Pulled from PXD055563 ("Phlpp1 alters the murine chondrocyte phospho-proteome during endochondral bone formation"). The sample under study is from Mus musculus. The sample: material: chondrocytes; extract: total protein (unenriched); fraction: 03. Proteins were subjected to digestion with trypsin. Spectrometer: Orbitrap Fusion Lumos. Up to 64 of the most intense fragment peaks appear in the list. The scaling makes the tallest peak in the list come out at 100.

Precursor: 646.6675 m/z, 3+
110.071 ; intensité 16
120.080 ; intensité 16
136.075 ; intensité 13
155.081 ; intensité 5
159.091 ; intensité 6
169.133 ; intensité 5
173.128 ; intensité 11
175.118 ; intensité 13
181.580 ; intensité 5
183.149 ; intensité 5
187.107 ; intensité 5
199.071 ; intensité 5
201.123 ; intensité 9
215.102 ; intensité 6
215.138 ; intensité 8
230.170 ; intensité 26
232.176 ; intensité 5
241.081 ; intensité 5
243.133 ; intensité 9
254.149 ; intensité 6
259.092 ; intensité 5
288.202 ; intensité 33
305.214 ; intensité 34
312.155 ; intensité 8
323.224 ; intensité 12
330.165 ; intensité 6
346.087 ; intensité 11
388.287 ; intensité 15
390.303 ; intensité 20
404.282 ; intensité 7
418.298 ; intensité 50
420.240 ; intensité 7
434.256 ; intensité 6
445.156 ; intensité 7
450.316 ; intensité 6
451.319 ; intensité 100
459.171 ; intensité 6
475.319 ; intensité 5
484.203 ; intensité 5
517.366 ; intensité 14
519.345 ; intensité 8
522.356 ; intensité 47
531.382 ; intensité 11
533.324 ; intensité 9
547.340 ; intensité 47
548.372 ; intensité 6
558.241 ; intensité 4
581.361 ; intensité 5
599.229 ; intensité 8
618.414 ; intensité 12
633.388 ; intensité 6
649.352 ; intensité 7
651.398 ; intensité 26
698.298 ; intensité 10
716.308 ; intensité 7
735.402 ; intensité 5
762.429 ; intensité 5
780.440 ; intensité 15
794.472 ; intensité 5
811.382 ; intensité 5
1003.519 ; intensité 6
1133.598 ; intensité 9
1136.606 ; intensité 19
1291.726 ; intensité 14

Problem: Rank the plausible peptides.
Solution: VDDDLGTIESLEEAK(+304.21)
Estimated confidence: confident

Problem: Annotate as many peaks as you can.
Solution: 451.319 [y1] | 522.356 [y2] | 651.398 [y3] | 780.440 [y4] | 215.102 [b2] | 445.156 [b4] | 558.241 [b5] | 716.308 [b7] | 633.388 [y3-H2O] | 762.429 [y4-H2O] | 698.298 [b7-H2O] | 811.382 [b8-H2O] | 187.107 [a2] | 312.155 [internal IES-H2O] | 330.165 [internal IES] | 346.087 [internal DDD] | 459.171 [internal DDDL] | 305.214 [cleaved tag]